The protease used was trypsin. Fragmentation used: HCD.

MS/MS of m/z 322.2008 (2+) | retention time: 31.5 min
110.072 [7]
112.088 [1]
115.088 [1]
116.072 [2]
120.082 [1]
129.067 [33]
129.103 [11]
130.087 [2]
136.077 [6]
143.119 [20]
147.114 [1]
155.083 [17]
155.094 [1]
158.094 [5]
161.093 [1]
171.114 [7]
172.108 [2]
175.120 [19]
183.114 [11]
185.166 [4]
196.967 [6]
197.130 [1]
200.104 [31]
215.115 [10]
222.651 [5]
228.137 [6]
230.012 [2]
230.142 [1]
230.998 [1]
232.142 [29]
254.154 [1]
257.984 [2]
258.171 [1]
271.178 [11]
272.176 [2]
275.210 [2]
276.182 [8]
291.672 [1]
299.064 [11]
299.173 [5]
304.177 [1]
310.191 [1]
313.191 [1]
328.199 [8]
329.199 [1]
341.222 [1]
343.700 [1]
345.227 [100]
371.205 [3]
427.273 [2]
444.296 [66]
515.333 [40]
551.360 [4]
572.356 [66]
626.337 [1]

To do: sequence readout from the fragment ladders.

Precursor: m/z 322.2008; charge: 2+; neutral mass: 642.387 Da.

y ladder from the C-terminus, baseline water + proton = 19.018:
y1 175.120: +156.102 = R
y2 232.142: +57.022 = G
y3 345.227: +113.085 = L/I
y4 444.296: +99.069 = V
y5 515.333: +71.037 = A
y6 572.356: +57.023 = G
How far from the last y ion to MH+? 71.04 = A

b ions, from the N-terminus, starting at a proton (1.007):
b? 129.067: +128.060 = a gap consistent with Q, or A + G
b? 200.104: +71.037 = A
b? 299.173: +99.069 = V
MH+ - H2O - last b ion: 326.21 = a stretch of undetermined residues

The assignment is AGAVLGR, and calculation gives its mass as 642.381 Da. Telling L from I takes more than these masses.

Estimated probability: 99%
Matched peaks: Imm-R-NH3 = 112.088 | b2 = 129.067 | internal-AV-CO = 143.119 | y1-NH3 = 158.094 | internal-AV = 171.114 | a3 = 172.108 | y1 = 175.120 | b3 = 200.104 | y2-NH3 = 215.115 | y4 2+ = 222.651 | internal-GAV = 228.137 | y2 = 232.142 | y5 2+ = 258.171 | a4 = 271.178 | b4 = 299.173 | y3-NH3 = 328.199 | internal-GAVL = 341.222 | y3 = 345.227 | y4-NH3 = 427.273 | y4 = 444.296 | y5 = 515.333 | y6 = 572.356